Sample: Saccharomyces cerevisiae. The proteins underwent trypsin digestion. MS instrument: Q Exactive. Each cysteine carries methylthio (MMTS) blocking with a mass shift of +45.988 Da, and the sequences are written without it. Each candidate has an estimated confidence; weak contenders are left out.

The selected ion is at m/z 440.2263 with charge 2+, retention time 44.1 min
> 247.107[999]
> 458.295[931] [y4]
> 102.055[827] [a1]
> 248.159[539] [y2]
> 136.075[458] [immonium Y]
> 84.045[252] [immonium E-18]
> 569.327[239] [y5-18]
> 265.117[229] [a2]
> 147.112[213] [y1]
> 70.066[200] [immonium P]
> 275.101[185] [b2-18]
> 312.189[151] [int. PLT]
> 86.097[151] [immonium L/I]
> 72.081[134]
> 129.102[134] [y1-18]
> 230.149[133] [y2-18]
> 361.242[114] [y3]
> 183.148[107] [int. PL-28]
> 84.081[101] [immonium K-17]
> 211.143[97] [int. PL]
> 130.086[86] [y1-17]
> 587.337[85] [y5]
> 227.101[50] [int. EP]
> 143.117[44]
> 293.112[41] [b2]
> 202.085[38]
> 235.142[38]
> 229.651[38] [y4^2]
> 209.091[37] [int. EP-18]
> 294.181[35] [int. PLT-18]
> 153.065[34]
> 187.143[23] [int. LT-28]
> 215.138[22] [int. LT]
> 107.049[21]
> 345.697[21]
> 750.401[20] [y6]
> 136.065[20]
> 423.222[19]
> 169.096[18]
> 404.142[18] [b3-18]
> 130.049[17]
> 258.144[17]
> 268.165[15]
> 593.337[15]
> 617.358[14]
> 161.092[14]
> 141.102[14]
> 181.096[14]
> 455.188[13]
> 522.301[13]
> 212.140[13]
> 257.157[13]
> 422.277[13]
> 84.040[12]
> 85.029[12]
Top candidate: EYEPLTK
Posterior probability: 99%
Molecular formula: C40H62N8O14; Calculated mass: 878.4385 Da; Precursor error: -0.6 ppm; Share of listed intensity explained: 78%; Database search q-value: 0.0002; Measured neutral mass: 878.438 Da